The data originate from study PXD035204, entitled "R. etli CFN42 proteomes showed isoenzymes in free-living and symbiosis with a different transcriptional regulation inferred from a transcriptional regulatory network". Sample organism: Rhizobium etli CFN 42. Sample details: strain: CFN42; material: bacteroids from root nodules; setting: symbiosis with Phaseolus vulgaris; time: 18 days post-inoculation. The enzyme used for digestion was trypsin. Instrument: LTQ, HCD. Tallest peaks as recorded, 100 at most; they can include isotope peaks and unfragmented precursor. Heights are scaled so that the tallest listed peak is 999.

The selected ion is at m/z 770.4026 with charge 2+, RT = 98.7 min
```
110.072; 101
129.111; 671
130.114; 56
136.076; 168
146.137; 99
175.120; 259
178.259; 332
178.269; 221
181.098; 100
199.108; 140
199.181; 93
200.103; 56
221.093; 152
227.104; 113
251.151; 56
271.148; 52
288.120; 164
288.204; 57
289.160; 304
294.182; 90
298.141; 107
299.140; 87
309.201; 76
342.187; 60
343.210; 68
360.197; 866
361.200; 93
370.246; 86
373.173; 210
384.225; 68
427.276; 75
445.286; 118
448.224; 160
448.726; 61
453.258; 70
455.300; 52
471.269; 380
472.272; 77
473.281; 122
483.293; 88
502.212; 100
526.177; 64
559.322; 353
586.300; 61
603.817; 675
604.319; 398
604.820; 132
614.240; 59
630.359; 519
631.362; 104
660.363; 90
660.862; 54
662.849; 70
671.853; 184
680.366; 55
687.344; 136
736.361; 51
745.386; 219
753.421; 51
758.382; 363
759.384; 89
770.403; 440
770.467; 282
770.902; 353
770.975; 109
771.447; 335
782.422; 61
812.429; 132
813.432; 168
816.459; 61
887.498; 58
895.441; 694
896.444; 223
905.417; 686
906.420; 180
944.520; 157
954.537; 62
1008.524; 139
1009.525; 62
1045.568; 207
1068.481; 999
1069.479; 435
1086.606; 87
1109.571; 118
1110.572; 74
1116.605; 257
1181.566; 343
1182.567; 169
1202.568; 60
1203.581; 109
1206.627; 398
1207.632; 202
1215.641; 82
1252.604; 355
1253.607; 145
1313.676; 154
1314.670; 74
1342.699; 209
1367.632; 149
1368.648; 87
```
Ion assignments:
| m/z | ion |
|---|---|
| 110.072 | H immonium |
| 136.076 | Y immonium |
| 175.120 | y1 |
| 221.093 | b2 |
| 288.120 | int. ATD |
| 343.210 | y3 |
| 448.224 | y8++ |
| 448.726 | y8++ isotope |
| 453.258 | y4-H2O |
| 471.269 | y4 |
| 472.272 | y4 isotope |
| 586.300 | y5 |
| 603.817 | y11++ |
| 604.319 | y11++ isotope |
| 604.820 | y11++ 2nd isotope |
| 660.363 | y12++ |
| 660.862 | y12++ isotope |
| 687.344 | y6 |
| 758.382 | y7 |
| 759.384 | y7 isotope |
| 770.403 | p++ |
| 770.902 | p++ isotope |
| 782.422 | b7 |
| 895.441 | y8 |
| 896.444 | y8 isotope |
| 1008.524 | y9 |
| 1009.525 | y9 isotope |
| 1109.571 | y10 |
| 1110.572 | y10 isotope |
| 1206.627 | y11 |
| 1207.632 | y11 isotope |
Likeliest peptide: YGLPTIHATDQPAR
Posterior probability: 0.99
Other possibilities: none found
Formula: C68H106N20O21
Share of listed intensity explained: 34%
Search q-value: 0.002
Protein's organism: Rhizobium etli
Measured neutral mass: 1538.791 Da
Peptide ends: one end was not made by the enzyme
Order taken from the database: Y1-G2, P12-A13